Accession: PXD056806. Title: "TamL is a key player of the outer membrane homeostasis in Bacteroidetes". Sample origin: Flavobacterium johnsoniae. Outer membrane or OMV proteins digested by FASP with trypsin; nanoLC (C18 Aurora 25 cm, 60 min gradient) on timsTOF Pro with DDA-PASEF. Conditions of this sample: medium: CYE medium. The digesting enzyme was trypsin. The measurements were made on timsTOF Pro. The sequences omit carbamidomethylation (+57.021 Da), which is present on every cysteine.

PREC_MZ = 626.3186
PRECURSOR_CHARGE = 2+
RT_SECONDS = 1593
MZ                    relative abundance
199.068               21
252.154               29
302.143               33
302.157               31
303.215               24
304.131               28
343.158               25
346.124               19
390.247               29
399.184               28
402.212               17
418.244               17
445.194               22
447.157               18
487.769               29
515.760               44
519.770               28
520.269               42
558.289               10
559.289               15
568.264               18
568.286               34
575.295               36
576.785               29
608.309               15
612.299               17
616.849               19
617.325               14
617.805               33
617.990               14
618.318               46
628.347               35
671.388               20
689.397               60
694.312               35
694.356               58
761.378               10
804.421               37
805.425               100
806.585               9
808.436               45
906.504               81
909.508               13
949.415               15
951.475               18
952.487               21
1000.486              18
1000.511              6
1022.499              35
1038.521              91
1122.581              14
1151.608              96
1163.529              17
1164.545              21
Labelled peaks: y2 +KR (303.22); y3 +D (418.24); y5 +FE (694.36); y7 +VI (906.50); y9 +SE (1122.58); b3 +ESE (346.12); b4 +V (445.19); b8 (949.42); precursor-NH3²⁺ (617.81)
Candidates, best first: {"ESEVIFEDKR": "99%"}
Modifications: none; Chemical formula: C54H86N14O20; Monoisotopic mass: 1250.6143 Da; Matched intensity: 17%; Cleavages seen: 6 of 9; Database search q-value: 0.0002; Protein: Ribonuclease Z (rnz, A0A1M5IAA5); Protein's organism: Flavobacterium johnsoniae